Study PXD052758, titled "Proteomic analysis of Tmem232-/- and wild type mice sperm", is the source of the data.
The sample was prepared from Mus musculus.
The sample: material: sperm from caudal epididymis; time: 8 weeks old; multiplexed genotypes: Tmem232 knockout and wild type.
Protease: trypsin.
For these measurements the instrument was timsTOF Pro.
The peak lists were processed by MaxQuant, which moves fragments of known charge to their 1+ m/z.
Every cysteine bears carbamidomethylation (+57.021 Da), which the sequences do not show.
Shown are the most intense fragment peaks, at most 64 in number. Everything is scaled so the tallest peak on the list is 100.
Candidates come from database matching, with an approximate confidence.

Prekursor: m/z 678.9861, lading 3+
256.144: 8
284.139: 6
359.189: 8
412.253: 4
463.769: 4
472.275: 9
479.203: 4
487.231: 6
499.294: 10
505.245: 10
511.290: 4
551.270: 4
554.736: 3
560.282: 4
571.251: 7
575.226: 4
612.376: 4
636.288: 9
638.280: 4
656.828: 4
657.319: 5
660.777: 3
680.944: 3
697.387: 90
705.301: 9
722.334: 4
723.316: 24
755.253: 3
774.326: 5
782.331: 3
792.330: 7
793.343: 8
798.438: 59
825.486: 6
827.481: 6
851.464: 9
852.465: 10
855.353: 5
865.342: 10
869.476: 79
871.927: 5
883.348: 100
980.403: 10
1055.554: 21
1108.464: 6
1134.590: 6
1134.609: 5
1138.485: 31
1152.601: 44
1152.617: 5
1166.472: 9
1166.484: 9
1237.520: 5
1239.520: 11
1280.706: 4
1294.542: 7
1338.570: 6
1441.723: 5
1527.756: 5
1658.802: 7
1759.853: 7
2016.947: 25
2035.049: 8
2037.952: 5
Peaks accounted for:
359.189 y3
472.275 y4
697.387 y6
798.438 y7
869.476 y8
1055.554 y9
1152.601 y10
656.828 y11²⁺
505.245 b5
636.288 b6
723.316 b7
883.348 b8
980.403 b9
1166.484 b10
1237.520 b11
1338.570 b12
851.464 y8-H2O
1134.590 y10-H2O
487.231 b5-H2O
705.301 b7-H2O
865.342 b8-H2O
575.226 b10-NH3²⁺
660.777 b12-H2O²⁺
855.353 a8
1138.485 a10
256.144 internal-PW-CO
284.139 internal-PW
852.465 y8-H2O M+1
Call: KGSMTMSCPWATPQLPDK 99%
Modifications: only the fixed ones; Formula: C87H139N23O27S3; Calculated monoisotopic mass: 2033.9373 Da; Error: -0.4 ppm; Share of listed intensity explained: 73%; Backbone bonds with an ion: 10 of 17; Precursor neutral mass: 2033.936 Da